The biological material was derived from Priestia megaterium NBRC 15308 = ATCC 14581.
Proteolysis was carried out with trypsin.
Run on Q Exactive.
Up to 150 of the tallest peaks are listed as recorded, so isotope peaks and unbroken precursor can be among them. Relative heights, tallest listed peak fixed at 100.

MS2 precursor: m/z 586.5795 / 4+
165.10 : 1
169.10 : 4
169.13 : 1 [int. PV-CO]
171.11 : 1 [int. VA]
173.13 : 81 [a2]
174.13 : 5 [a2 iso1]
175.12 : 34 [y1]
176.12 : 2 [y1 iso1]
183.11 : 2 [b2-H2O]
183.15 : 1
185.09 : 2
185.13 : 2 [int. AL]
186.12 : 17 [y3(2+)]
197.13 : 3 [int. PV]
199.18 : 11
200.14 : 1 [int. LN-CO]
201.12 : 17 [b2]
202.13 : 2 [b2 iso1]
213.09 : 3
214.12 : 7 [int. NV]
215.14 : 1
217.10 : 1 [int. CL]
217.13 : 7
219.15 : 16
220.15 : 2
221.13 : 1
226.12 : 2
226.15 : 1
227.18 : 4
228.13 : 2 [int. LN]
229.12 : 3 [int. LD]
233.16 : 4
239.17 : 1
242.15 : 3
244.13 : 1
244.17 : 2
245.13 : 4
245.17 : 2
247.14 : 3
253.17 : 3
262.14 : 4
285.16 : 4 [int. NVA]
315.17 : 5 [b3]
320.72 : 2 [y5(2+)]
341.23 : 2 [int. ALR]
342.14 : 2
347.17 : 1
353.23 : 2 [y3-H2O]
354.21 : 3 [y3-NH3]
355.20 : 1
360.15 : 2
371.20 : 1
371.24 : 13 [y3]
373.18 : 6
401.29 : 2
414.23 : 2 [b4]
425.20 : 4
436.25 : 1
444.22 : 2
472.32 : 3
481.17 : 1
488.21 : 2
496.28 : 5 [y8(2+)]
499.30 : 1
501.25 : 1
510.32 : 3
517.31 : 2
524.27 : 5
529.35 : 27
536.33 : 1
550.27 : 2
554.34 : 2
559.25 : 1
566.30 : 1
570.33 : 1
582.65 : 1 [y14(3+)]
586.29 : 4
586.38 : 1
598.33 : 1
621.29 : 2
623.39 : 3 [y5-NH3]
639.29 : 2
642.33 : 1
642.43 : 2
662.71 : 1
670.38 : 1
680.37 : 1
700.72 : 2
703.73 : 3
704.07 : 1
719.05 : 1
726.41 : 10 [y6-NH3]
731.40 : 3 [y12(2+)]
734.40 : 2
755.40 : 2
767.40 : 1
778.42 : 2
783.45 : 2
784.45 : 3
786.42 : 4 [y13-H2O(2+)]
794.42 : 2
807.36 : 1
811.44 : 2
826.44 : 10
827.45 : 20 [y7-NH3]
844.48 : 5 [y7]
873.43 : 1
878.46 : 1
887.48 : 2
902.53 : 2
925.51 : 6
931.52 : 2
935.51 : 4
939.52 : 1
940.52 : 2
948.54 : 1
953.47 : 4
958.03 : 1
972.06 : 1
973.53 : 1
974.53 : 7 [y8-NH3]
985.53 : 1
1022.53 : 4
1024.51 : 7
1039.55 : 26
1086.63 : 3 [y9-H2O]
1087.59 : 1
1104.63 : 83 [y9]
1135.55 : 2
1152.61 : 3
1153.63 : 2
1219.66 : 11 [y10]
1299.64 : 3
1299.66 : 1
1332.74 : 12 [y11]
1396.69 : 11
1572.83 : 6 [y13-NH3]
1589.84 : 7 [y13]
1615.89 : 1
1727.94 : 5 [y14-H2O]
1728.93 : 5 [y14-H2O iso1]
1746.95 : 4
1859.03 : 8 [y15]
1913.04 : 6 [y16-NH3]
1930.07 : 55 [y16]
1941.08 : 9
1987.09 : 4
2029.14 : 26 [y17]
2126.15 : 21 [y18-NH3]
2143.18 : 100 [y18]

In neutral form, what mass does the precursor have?
The neutral mass is 2342.289 Da, from (m/z − 1.00728) × 4.

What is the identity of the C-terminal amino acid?
Arginine (R).

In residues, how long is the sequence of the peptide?
Length: 20 residues.

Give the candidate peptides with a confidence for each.
SLNVALRQELDLFTCLRPVR
Certainty: 0.99
Further peaks fit a co-eluting peptide: VFDPFQAWKDVYDK/3 at m/z 586.62, with 247.14 b2, 262.14 y2, 425.20 y3, 524.27 y4, 953.47 y7, 1024.51 y8, 1299.64 y10, 1396.69 y11